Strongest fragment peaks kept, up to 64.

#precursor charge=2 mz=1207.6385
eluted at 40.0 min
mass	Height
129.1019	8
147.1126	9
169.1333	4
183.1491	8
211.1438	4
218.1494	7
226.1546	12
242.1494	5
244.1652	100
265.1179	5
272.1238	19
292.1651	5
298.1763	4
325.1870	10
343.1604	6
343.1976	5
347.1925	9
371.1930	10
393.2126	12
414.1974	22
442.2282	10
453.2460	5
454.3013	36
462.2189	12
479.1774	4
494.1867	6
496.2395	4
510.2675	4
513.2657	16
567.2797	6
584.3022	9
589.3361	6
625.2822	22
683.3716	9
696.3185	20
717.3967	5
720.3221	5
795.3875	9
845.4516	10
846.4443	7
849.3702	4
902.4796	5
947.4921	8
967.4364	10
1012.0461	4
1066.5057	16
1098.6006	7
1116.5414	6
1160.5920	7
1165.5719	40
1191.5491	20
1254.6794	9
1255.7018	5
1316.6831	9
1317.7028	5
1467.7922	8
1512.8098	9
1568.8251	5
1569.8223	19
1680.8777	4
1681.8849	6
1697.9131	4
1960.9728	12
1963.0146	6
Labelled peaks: 129.1019: y1-H2O+; 147.1126: y1+; 183.1491: internal PI-CO; 211.1438: internal PI; 226.1546: y2-H2O+; 244.1652: y2+; 265.1179: internal YT; 292.1651: b2+; 298.1763: internal TPV; 325.1870: internal PVQ; 393.2126: b3+; 453.2460: internal PVQQ; 454.3013: y4+; 510.2675: internal PVQQG; 589.3361: b5+; 683.3716: y7+; 717.3967: b6+; 845.4516: b7+; 902.4796: b8+; 947.4921: y9+; 1098.6006: b10+; 1160.5920: y11+; 1254.6794: b12+; 1316.6831: y13+; 1467.7922: b14+; 1512.8098: y15+; 1568.8251: b15+; 1569.8223: y16+; 1960.9728: b19+
Possible identities:
1. KYTPVQQGPVGVNVTYGGDPIPK (confidence 99%)
Modifications: none
Calculated mass: 2413.2642 Da
Precursor mass error: -0.7 ppm
Backbone bonds with an ion: 14 of 22
Source protein: Filamin-A (FLNA, P21333)
Residues: 936-958
Neutral mass: 2413.262 Da
Order not fixed by the main ion series: K1-Y2, P4-V5, P9-V10, G11-V12, N13-V14, G17-D19, P20-I21

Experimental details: Sample organism: Homo sapiens. The sample: clinical group: histologically normal; time: adult; material: monocytes; extract: basic reversed-phase peptide fractionation; method: basic reversed-phase fractionation, LTQ Orbitrap Elite; fraction: 13. Fragmentation was done with HCD.